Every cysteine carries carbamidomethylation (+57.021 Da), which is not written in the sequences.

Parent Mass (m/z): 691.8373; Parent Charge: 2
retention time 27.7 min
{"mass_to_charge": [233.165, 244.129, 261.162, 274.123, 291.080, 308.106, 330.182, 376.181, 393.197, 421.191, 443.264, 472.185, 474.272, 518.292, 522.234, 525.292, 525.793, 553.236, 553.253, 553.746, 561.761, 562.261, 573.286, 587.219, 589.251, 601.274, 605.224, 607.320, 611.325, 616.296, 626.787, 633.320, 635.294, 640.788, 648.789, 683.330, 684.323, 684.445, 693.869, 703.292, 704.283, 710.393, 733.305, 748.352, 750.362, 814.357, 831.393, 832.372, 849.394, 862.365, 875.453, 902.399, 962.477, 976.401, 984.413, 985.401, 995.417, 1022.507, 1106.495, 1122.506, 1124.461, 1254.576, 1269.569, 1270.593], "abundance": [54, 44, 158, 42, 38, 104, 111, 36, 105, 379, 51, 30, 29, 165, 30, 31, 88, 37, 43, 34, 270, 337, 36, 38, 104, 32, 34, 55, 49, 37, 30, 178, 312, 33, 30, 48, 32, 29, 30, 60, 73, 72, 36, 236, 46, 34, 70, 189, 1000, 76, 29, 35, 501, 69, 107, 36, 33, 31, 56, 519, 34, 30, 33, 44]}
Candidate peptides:
1. IFCITDDKENK (0.50)
2. LFCITDDKENK (0.50)
Observed mass: 1381.660 Da
Annotation (top candidate):
518.29: y(4)
633.32: y(5)
748.35: y(6)
849.39: y(7)
962.48: y(8)
1269.57: y(10)
635.29: y(10)^2
261.16: b(2)
421.19: b(3)
1122.51: b(9)
561.76: b(9)^2
244.13: y(2)-NH3
616.30: y(5)-NH3
831.39: y(7)-H2O
832.37: y(7)-NH3
626.79: y(10)-NH3^2
553.25: b(9)-NH3^2
233.17: a(2)
393.20: a(3)
683.33: precursor-NH3^2
274.12: internal-CI
308.11: internal-FC
562.26: b(9)^2 M+1

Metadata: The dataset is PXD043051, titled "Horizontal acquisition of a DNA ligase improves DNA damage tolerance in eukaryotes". The sample was taken from Adineta vaga. Cleavage enzyme: trypsin. Mass spectrometer used: timsTOF Pro.